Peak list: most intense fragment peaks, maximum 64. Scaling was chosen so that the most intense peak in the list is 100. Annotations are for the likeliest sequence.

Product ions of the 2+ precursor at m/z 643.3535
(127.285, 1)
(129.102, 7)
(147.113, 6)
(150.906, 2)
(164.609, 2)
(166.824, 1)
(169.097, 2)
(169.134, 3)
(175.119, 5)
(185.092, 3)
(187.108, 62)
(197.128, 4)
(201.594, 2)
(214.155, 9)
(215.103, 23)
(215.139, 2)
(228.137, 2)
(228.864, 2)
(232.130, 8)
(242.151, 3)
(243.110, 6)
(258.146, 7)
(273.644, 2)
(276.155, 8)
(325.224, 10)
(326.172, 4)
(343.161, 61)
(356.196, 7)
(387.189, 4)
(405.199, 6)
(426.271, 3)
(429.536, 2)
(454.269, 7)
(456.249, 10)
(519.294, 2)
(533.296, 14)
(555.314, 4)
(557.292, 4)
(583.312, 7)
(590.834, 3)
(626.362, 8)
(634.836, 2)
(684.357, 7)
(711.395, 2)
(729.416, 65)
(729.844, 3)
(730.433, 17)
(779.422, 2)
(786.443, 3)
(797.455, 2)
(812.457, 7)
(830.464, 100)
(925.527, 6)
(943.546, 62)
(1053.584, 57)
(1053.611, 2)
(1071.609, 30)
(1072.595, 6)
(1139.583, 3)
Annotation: 129.102 y_1-H2O | 147.113 y_1 | 169.134 PV-CO internal | 187.108 a_2 | 197.128 PV internal | 214.155 QI-CO internal | 215.103 b_2 | 215.139 IT internal | 242.151 QI internal | 258.146 y_2-H2O | 276.155 y_2 | 325.224 PVK internal | 343.161 b_3 | 387.189 y_3-H2O | 405.199 y_3 | 426.271 TPVK internal | 454.269 PVKE internal | 456.249 b_4 | 533.296 y_4 | 557.292 b_5 | 583.312 PVKEE internal | 634.836 prec-NH3^2 | 711.395 y_6-H2O | 729.416 y_6 | 812.457 y_7-H2O | 830.464 y_7 | 925.527 y_8-H2O | 943.546 y_8 | 1053.584 y_9-H2O | 1071.609 y_9 | 1139.583 b_10
Proposed peptide: DVQITPVKEEK, 99%
Elemental formula: C56H96N14O20; Matched intensity: 85%; Bonds covered: 8 of 10; Source protein: Small ribosomal subunit protein mS26 (LOC113502144, A0A7E5WF71); Species: Trichoplusia ni; Precursor neutral mass: 1284.692 Da

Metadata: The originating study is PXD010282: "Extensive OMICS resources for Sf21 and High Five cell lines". Organisms in this study: Spodoptera frugiperda and Trichoplusia ni. The sample: strain: High Five; material: cells; extract: tryptic peptides, high pH reversed-phase prefractionated; method: MaxQuant Andromeda peak list, HCD FTMS. Protease used: trypsin. Fragment m/z values are singly charged equivalents where a charge could be assigned, and as recorded otherwise.